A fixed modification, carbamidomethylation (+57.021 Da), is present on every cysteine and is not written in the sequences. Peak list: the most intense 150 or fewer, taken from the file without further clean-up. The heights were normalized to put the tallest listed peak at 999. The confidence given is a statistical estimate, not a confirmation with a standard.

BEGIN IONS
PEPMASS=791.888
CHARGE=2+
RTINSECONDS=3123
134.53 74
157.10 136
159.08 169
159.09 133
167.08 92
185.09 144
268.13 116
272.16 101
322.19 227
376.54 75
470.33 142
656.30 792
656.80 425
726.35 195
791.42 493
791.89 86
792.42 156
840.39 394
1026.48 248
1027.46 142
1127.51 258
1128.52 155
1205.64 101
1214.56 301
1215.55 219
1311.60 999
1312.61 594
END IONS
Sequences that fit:
* TGIPSTWNFQEFR, near certain
Elemental formula: C73H103N19O21
Monoisotopic mass: 1581.7576 Da
Bonds covered: 8 of 12
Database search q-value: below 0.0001
Protein match: Retinoblastoma-like protein homolog lin-35 (lin-35, G5EDT1)
Taxon: Caenorhabditis elegans
Assigned peaks: 157.10 -> internal PS-CO; 159.08 -> b2; 159.09 -> immonium W; 167.08 -> internal PS-H2O; 185.09 -> internal PS; 272.16 -> b3; 322.19 -> y2; 656.30 -> y10(2+); 656.80 -> y10(2+) isotope; 726.35 -> y5; 840.39 -> y6; 1026.48 -> y7; 1127.51 -> y8; 1128.52 -> y8 isotope; 1214.56 -> y9; 1311.60 -> y10; 1312.61 -> y10 isotope

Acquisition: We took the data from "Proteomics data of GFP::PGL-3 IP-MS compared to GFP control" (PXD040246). Origin (species): Caenorhabditis elegans. Sample details: material: embryos; treatment: heat stress (26 °C); extract: GFP-Trap immunoprecipitation. The sample was digested using trypsin. Run on Orbitrap Exploris 480, fragmented with HCD.